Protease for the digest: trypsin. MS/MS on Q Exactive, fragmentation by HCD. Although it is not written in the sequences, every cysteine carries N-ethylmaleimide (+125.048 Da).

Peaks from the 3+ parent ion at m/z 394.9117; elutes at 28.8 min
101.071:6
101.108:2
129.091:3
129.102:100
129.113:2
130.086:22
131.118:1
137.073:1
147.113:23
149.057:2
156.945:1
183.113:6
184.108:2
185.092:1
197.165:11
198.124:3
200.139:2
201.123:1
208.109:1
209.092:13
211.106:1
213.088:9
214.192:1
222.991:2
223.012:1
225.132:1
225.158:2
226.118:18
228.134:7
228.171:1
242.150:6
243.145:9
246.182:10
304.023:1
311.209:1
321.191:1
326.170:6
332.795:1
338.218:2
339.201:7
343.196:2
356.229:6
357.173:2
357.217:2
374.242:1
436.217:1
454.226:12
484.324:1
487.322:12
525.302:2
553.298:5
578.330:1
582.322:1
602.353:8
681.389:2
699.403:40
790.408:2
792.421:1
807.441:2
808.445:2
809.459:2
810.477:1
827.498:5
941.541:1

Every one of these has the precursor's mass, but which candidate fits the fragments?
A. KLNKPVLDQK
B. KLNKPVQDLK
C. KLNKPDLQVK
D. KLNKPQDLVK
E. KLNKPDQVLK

C, i.e. KLNKPDLQVK. A count of matched b and y ions gives 7 for A, 7 for B, 10 for C, 8 for D and 8 for E.

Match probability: 99%
Identified fragments:
- immonium Q, 101.071
- a1+, 101.108
- y1-H2O+, 129.102
- y1-NH3+, 130.086
- y1+, 147.113
- a2+, 214.192
- b2-NH3+, 225.158
- y2-H2O+, 228.171
- y2+, 246.182
- int PDL, 326.170
- b3-H2O+, 338.218
- b3-NH3+, 339.201
- b3+, 356.229
- y3-NH3+, 357.217
- y3+, 374.242
- int PDLQ, 454.226
- b4+, 484.324
- y4+, 487.322
- int PDLQV, 553.298
- y5+, 602.353
- y6-H2O+, 681.389
- y6+, 699.403
- y7-NH3+, 810.477
- y7+, 827.498
- y8+, 941.541